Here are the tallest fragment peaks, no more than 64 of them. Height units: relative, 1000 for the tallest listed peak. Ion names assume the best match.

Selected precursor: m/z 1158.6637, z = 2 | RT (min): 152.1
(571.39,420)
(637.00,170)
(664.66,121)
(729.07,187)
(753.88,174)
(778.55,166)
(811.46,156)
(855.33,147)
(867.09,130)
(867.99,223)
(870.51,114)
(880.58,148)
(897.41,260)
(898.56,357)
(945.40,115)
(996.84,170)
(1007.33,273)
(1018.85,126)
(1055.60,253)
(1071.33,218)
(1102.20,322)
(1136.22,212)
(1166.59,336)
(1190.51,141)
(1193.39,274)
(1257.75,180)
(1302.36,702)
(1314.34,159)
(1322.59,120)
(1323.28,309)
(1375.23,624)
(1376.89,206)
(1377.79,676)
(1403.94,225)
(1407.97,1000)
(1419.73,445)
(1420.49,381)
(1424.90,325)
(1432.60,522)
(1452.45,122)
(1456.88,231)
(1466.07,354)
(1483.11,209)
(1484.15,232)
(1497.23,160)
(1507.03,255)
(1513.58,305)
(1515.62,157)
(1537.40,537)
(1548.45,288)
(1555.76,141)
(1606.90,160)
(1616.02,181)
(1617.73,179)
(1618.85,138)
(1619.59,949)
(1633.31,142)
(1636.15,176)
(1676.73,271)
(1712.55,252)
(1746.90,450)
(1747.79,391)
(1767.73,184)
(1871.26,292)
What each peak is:
- y11, 1322.59
- y12, 1419.73
- b7, 897.41
- b16, 1746.90
- b6-H2O, 778.55
- b15 or y14, 1617.73
- b16 isotope, 1747.79
Peptide: (tmt)-DSGPLPTPPGVSLLGEPPK(tmt), probability 60%; or none of these, probability 40%

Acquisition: Species of origin: Homo sapiens. Enzyme: trypsin. Fragment spectra were generated by CID and measured on Orbitrap Fusion. MS2 resolution: low (0.5 m/z tolerance).